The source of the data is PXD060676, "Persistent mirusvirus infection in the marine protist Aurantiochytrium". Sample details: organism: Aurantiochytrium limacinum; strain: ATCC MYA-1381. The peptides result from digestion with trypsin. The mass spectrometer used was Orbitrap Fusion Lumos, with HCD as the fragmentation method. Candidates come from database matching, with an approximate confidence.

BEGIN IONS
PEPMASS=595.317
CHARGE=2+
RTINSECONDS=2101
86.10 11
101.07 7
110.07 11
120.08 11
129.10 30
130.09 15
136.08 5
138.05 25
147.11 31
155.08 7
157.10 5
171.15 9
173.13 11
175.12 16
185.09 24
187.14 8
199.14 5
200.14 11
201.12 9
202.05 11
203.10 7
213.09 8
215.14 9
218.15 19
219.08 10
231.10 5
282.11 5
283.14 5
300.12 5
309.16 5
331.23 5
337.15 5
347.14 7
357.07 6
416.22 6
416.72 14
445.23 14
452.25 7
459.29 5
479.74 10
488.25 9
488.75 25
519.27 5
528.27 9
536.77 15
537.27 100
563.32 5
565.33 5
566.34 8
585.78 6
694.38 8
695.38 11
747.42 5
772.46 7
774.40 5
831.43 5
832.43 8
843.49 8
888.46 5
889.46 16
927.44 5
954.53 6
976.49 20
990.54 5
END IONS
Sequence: AM[+15.9949]QAQ[+0.9840]AIQLAK (95%)
Modified residues: oxidation on M2 and deamidation on Q5
Chemical formula: C50H88N14O17S
Calculated monoisotopic mass: 1188.6173 Da
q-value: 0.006
Stretches of unproven order: A1-M2, Q5-I7
Fragment assignments: y1 +K (147.11); y2 +A (218.15); y3 +L (331.23); y4 +Q (459.29); y7 +Q[+0.9840]AI (772.46); y8 +A (843.49); b2 +AM[+15.9949] (219.08); b3 +Q (347.14); y1-H2O (129.10); y1-NH3 (130.09); y2-H2O (200.14); y2-NH3 (201.12); y9-NH3 (954.53); b2-CH4SO (155.08); b3-CH4SO (283.14); parent-CH4SO(2+) (563.32); L/I immonium (86.10); Q immonium (101.07)